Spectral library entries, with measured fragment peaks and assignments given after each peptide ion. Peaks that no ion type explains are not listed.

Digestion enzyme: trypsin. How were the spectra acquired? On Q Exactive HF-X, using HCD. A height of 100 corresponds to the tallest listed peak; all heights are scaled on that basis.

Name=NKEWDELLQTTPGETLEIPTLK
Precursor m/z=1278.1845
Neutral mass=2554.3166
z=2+
m/z,INTENSITY,ion
129.104,5.4,y1-H2O
226.122,4.0,b2-NH3
243.148,7.4,b2
260.200,6.6,y2
294.185,4.8,int. IPT-H2O
312.196,3.1,int. IPT
354.182,4.9,b3-H2O
361.249,2.8,y3
372.192,10.9,b3
440.294,9.8,y4-H2O
458.303,100.0,y4
558.273,6.3,b4
571.389,17.7,y5
627.305,7.5,int. PGETLE
673.302,14.5,b5
700.436,5.9,y6
784.337,3.1,b6-H2O
802.345,5.9,b6
897.421,3.0,b7-H2O
1000.525,2.9,a8
1028.518,19.0,b8
1139.561,3.5,b9-NH3
1156.580,12.5,b9
1197.689,36.5,y11
1257.628,8.4,b10
1269.175,4.0,precursor-H2O++
1269.671,14.2,precursor-NH3++
1298.738,14.8,y12
1340.664,5.6,b11-H2O
1341.659,5.6,b11-NH3
1358.675,11.3,b11
1399.788,16.2,y13
1510.823,6.4,y14-NH3
1527.848,10.7,y14
1640.935,7.9,y15
1754.019,3.0,y16
$$$$
Estimated probability: 99%

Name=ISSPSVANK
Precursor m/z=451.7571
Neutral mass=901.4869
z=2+
m/z,INTENSITY,ion
129.104,17.8,y1-H2O
130.088,6.4,y1-NH3
147.115,12.3,y1
157.099,12.3,int. SP-CO
167.084,4.0,int. SP-H2O
173.131,59.3,a2
183.115,39.1,b2-H2O
185.094,17.1,int. SP
201.126,45.1,b2
261.159,17.3,y2
270.148,28.3,b3-H2O
284.165,5.4,int. PSV
308.181,50.3,y6++
332.197,34.3,y3
342.692,81.4,y7-H2O++
351.697,17.9,y7++
355.203,6.4,int. PSVA
371.196,4.2,int. SPSV
431.266,13.8,y4
469.245,3.5,int. PSVAN
500.289,6.5,y5-H2O
518.300,24.2,y5
598.331,7.3,y6-NH3
615.354,83.3,y6
684.379,5.0,y7-H2O
685.363,3.3,y7-NH3
702.387,80.2,y7
771.410,7.8,y8-H2O
772.401,4.6,y8-NH3
789.420,100.0,y8
$$$$
Estimated probability: 99%

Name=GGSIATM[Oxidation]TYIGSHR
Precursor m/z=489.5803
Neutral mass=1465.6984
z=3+
m/z,INTENSITY,ion
136.078,100.0,imm(Y)
175.121,21.3,y1
202.086,20.7,b3
297.160,18.1,b4-H2O
315.171,15.6,b4
456.238,85.5,y4
541.264,14.8,y9++
567.781,12.8,y10-H2O++
569.324,65.6,y5
576.784,24.8,y10++
732.386,26.7,y6
833.435,36.9,y7
$$$$
Estimated probability: 99%